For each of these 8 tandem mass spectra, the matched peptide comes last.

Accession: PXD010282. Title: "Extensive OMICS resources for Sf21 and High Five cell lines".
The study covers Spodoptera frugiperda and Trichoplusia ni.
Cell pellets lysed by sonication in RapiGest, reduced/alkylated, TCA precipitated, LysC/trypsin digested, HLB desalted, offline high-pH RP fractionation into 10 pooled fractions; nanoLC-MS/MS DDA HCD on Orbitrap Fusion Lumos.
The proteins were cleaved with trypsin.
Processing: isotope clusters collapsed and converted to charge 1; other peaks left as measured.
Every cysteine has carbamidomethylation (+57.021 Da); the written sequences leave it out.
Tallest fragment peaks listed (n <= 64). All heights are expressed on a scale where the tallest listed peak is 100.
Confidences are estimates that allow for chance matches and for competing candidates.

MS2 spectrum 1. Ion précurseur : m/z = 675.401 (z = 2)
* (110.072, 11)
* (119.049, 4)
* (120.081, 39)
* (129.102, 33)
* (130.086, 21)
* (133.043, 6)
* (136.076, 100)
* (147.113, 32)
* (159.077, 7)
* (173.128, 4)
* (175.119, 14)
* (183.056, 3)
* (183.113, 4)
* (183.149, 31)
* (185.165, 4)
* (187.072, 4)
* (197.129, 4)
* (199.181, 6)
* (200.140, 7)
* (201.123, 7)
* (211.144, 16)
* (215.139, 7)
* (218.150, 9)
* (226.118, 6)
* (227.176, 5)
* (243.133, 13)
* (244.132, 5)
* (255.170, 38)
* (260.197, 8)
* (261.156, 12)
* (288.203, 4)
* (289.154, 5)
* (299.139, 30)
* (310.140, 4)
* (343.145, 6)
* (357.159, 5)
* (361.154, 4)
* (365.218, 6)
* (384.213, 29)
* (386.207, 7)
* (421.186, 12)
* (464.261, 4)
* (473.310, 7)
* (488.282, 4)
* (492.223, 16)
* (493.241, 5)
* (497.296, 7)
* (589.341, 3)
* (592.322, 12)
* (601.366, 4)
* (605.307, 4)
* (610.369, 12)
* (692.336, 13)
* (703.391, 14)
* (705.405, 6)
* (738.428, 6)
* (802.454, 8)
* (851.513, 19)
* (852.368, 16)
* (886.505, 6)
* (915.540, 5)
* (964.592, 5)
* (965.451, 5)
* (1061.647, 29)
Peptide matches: {"(+27.99)-FLPILQHNVLK": 0.85}
PTMs: formylation on the N-terminus; Formula: C65H104N16O15; Calculated monoisotopic mass: 1348.7867 Da
Ions assigned: 110.072 [imm H], 120.081 [imm F], 129.102 [y(1)-H2O], 130.086 [y(1)-NH3], 147.113 [y(1)], 260.197 [y(2)], 261.156 [a(2)], 289.154 [b(2)], 386.207 [b(3)], 464.261 [int(HNVL)], 473.310 [y(4)], 610.369 [y(5)], 703.391 [int(PILQHN)], 738.428 [y(6)], 851.513 [y(7)], 964.592 [y(8)], 1061.647 [y(9)]

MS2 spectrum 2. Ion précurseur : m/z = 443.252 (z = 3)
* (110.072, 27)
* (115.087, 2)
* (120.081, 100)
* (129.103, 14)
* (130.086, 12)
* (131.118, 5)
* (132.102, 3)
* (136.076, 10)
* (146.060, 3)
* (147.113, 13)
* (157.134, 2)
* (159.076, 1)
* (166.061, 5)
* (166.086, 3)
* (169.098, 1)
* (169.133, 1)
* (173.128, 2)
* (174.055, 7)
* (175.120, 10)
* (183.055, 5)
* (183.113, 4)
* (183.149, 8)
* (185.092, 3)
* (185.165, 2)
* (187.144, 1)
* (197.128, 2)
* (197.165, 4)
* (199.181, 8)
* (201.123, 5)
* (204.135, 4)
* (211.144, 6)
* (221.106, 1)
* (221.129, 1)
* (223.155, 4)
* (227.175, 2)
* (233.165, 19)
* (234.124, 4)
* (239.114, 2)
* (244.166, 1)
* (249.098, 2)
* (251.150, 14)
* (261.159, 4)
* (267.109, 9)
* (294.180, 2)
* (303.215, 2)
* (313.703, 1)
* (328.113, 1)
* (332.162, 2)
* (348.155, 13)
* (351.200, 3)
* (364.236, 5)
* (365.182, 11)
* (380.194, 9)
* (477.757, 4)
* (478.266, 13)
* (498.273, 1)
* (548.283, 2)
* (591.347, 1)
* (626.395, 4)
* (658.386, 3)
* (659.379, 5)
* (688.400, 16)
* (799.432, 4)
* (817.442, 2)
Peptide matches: {"FLLHEPIIW(+31.99)K": 0.90}
PTMs: dioxidation on W9; Formula: C66H98N14O15; Calculated monoisotopic mass: 1326.7336 Da
Ions assigned: 110.072 [imm H], 120.081 [imm F], 129.103 [y(1)-H2O], 130.086 [y(1)-NH3], 147.113 [y(1)], 183.149 [int(PI-CO)], 199.181 [int(LL-CO)], 211.144 [int(PI)], 223.155 [int(LH-CO)], 227.175 [int(LL)], 233.165 [a(2)], 239.114 [int(HE-CO)], 249.098 [int(HE-H2O)], 251.150 [int(LH)], 261.159 [b(2)], 267.109 [int(HE)], 332.162 [int(IW(+31.99))], 348.155 [y(2)-NH3], 364.236 [int(LLH)], 365.182 [y(2)], 380.194 [int(LHE)], 477.757 [y(7) 2+], 478.266 [y(3)], 591.347 [y(4)], 688.400 [y(5)], 799.432 [y(6)-H2O], 817.442 [y(6)]

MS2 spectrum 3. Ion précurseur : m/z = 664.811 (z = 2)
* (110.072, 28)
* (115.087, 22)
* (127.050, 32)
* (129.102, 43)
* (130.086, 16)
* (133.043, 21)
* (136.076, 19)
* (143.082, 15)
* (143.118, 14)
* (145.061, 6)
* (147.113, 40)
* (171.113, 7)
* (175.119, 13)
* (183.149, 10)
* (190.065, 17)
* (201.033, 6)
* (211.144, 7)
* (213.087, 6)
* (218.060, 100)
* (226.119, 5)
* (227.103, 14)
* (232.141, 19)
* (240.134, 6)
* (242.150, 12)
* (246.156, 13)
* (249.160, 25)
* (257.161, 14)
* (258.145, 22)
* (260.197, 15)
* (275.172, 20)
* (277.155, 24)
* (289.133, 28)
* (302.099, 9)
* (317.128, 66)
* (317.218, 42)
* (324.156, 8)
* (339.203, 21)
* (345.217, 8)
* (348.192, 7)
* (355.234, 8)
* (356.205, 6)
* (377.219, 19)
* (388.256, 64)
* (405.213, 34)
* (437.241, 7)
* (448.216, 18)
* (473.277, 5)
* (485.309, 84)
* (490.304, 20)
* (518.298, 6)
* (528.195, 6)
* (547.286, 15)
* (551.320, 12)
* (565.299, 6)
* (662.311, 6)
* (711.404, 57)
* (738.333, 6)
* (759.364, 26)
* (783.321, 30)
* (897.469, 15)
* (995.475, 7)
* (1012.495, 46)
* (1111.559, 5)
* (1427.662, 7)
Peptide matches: {"CGVN(+0.98)GEPEPIQK": 0.99}
PTMs: deamidation on N4; Formula: C55H89N15O21S; Calculated monoisotopic mass: 1327.6078 Da
Ions assigned: 129.102 [y(1)-H2O], 130.086 [y(1)-NH3], 133.043 [a(1)], 147.113 [y(1)], 183.149 [int(PI-CO)], 190.065 [a(2)], 211.144 [int(PI)], 218.060 [b(2)], 227.103 [int(EP)], 242.150 [int(IQ)], 257.161 [y(2)-H2O], 258.145 [y(2)-NH3], 275.172 [y(2)], 289.133 [a(3)], 302.099 [int(N(+0.98)GE)], 317.128 [b(3)], 324.156 [int(PEP)], 339.203 [int(PIQ)], 356.205 [y(6) 2+], 388.256 [y(3)], 437.241 [int(PEPI)], 485.309 [y(4)], 565.299 [int(PEPIQ)], 711.404 [y(6)], 897.469 [y(8)], 995.475 [y(9)-NH3], 1012.495 [y(9)], 1111.559 [y(10)]

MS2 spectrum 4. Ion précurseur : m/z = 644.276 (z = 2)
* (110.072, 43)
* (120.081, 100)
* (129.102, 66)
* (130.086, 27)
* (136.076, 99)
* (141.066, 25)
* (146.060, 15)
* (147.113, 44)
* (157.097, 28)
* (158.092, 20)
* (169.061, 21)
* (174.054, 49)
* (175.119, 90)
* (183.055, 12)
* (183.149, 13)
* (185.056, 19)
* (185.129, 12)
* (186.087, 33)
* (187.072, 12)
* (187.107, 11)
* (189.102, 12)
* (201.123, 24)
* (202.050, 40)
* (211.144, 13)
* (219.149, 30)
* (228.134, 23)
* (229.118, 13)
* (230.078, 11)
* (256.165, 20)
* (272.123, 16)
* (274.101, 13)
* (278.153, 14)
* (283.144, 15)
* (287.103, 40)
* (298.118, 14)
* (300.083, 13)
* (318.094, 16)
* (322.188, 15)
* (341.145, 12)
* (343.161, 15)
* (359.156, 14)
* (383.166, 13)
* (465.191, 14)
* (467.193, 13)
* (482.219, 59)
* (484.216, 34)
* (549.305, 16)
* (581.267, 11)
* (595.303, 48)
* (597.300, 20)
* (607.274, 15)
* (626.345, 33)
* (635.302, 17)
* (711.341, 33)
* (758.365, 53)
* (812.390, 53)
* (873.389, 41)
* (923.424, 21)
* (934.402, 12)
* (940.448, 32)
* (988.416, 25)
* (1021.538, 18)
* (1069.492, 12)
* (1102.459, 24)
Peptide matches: {"ANNDDYICFR": 0.99}
PTMs: only the fixed ones; Formula: C54H78N16O19S; Calculated monoisotopic mass: 1286.5350 Da; Cleavage: one end was not made by the enzyme
Ions assigned: 120.081 [imm F], 136.076 [imm Y], 158.092 [a(2)], 169.061 [b(2)-NH3], 175.119 [y(1)], 186.087 [b(2)], 322.188 [y(2)], 465.191 [y(3)-NH3], 482.219 [y(3)], 595.303 [y(4)], 758.365 [y(5)], 873.389 [y(6)], 988.416 [y(7)], 1102.459 [y(8)]

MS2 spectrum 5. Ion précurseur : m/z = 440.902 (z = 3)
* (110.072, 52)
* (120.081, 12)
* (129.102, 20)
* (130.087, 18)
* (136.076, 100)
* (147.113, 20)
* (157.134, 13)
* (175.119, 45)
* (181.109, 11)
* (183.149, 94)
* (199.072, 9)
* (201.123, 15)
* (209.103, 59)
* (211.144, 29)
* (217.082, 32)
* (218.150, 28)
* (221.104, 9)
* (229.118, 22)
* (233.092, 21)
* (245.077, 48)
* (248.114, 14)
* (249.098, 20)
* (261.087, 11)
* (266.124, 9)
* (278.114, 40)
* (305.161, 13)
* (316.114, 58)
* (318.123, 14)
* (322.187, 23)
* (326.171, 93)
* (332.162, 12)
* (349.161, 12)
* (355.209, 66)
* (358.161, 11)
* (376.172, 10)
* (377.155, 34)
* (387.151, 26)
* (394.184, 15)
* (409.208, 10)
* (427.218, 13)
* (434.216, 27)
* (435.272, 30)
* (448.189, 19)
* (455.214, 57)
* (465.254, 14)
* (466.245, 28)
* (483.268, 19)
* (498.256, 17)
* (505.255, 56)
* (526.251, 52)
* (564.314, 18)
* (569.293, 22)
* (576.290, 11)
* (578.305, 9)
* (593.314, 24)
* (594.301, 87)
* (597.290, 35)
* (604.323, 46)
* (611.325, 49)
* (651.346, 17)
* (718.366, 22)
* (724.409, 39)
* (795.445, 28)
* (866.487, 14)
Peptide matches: {"PLDEAAIQQHAK": 0.99}
PTMs: none; Formula: C57H93N17O19; Calculated monoisotopic mass: 1319.6834 Da
Ions assigned: 110.072 [imm H], 129.102 [y(1)-H2O], 130.087 [y(1)-NH3], 147.113 [y(1)], 181.109 [int(HA-CO)], 183.149 [a(2)], 201.123 [y(2)-NH3], 209.103 [int(HA)], 211.144 [b(2)], 217.082 [int(DE-CO)], 218.150 [y(2)], 229.118 [int(LD)], 245.077 [int(DE)], 266.124 [int(QH)], 316.114 [int(DEA)], 326.171 [b(3)], 355.209 [y(3)], 358.161 [int(LDE)], 387.151 [int(DEAA)], 394.184 [int(QQH)], 427.218 [a(4)], 455.214 [b(4)], 465.254 [y(4)-H2O], 466.245 [y(4)-NH3], 483.268 [y(4)], 498.256 [a(5)], 526.251 [b(5)], 569.293 [a(6)], 594.301 [y(5)-NH3], 597.290 [b(6)], 611.325 [y(5)], 724.409 [y(6)], 795.445 [y(7)], 866.487 [y(8)]

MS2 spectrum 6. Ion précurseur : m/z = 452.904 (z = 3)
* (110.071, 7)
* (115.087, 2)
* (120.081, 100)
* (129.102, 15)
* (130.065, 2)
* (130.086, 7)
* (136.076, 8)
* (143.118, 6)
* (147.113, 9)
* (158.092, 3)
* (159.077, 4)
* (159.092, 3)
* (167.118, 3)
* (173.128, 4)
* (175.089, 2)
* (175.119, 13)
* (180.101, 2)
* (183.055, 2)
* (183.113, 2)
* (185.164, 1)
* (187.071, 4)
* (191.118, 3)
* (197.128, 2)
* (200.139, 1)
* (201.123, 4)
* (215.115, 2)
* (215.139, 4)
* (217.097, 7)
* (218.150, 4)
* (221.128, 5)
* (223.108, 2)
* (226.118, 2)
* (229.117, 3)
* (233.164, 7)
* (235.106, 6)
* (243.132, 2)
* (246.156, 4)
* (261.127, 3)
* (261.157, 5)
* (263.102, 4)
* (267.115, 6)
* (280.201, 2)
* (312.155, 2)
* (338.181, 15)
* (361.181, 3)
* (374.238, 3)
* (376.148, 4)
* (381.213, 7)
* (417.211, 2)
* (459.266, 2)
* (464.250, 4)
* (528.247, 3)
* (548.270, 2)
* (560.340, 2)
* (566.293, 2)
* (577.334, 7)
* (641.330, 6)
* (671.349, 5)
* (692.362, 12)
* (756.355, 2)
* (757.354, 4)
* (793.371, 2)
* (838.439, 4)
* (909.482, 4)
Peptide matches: {"FLDAAGSKLDYR via the M+1 peak": 0.99}
PTMs: none; Formula: C61H94N16O19; Calculated monoisotopic mass: 1354.6881 Da
Ions assigned: 120.081 [imm F], 136.076 [imm Y], 158.092 [y(1)-NH3], 159.077 [int(DA-CO)], 175.119 [y(1)], 187.071 [int(DA)], 201.123 [int(LD-CO)], 229.117 [int(LD)], 233.164 [a(2)], 261.157 [b(2)], 338.181 [y(2)], 548.270 [y(10) 2+], 566.293 [y(4)], 838.439 [y(7)], 909.482 [y(8)]

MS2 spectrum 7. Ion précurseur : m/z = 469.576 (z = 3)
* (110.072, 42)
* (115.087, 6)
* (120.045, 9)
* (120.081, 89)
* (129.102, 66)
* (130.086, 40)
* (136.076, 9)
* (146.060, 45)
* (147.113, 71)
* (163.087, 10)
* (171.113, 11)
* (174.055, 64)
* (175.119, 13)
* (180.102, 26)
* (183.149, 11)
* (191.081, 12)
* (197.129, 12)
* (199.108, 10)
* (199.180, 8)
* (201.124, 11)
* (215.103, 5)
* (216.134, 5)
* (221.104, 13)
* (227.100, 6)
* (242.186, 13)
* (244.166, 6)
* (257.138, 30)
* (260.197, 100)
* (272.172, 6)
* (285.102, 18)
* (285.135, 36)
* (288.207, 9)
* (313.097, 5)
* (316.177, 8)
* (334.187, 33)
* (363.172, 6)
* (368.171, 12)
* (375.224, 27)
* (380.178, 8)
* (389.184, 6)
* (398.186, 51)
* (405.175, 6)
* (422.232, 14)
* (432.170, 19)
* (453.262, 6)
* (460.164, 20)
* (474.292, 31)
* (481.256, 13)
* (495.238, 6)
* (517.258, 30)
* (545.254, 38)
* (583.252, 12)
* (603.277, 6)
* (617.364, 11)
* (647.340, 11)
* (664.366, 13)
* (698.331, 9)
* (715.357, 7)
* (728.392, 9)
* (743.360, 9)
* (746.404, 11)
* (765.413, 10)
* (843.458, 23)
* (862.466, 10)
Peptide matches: {"LM(+15.99)HFPTW(+3.99)VDLK": 0.85}
PTMs: oxidation on M2 and oxidation to kynurenine on W7; Formula: C66H99N15O17S; Calculated monoisotopic mass: 1405.7064 Da
Ions assigned: 110.072 [imm H], 120.081 [imm F], 129.102 [y(1)-H2O], 130.086 [y(1)-NH3], 147.113 [y(1)], 171.113 [int(PT-CO)], 197.129 [b(2)-CH4SO], 199.108 [int(PT)], 215.103 [int(VD)], 242.186 [y(2)-H2O], 257.138 [int(HF-CO)], 260.197 [y(2)], 285.102 [int(M(+15.99)H)], 285.135 [int(HF)], 334.187 [b(3)-CH4SO], 363.172 [b(6)-H2O 2+], 375.224 [y(3)], 380.178 [b(3)-H2O], 389.184 [int(PTW(+3.99))], 398.186 [b(3)], 405.175 [int(W(+3.99)VD)], 432.170 [int(M(+15.99)HF)], 474.292 [y(4)], 481.256 [b(4)-CH4SO], 517.258 [a(4)], 545.254 [b(4)], 603.277 [int(PTW(+3.99)VD)], 647.340 [y(5)-NH3], 664.366 [y(5)], 715.357 [a(6)], 743.360 [b(6)], 765.413 [y(6)], 862.466 [y(7)]

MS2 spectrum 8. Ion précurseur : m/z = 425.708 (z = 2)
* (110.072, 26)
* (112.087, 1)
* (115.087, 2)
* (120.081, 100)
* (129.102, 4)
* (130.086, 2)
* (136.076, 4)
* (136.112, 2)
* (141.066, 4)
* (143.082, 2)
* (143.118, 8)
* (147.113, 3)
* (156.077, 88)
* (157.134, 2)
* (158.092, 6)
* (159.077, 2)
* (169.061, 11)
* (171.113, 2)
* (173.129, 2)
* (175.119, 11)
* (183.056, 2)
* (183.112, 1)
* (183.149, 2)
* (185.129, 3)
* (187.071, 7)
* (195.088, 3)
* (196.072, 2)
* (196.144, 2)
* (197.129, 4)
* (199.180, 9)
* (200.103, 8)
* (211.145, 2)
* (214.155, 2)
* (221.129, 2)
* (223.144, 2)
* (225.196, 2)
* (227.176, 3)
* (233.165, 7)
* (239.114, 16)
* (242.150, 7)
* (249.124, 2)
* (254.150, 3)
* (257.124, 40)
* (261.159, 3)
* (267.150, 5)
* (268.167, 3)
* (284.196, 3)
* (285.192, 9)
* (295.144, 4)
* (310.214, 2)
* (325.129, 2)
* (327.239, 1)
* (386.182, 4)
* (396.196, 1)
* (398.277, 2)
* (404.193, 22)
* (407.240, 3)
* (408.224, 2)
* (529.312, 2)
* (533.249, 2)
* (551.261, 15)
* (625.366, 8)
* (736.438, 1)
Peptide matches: {"EGLFFTH": 0.98}
PTMs: none; Formula: C41H55N9O11; Calculated monoisotopic mass: 849.4021 Da; Protein's organism: Spodoptera frugiperda; Cleavage: one end was not made by the enzyme
Ions assigned: 110.072 [imm H], 120.081 [imm F], 143.118 [int(GL-CO)], 156.077 [y(1)], 159.077 [a(2)], 169.061 [b(2)-H2O], 171.113 [int(GL)], 187.071 [b(2)], 221.129 [int(FT-CO)], 233.165 [int(LF-CO)], 239.114 [y(2)-H2O], 249.124 [int(FT)], 257.124 [y(2)], 261.159 [int(LF)], 267.150 [int(FF-CO)], 295.144 [int(FF)], 386.182 [y(3)-H2O], 404.193 [y(3)], 533.249 [y(4)-H2O], 551.261 [y(4)]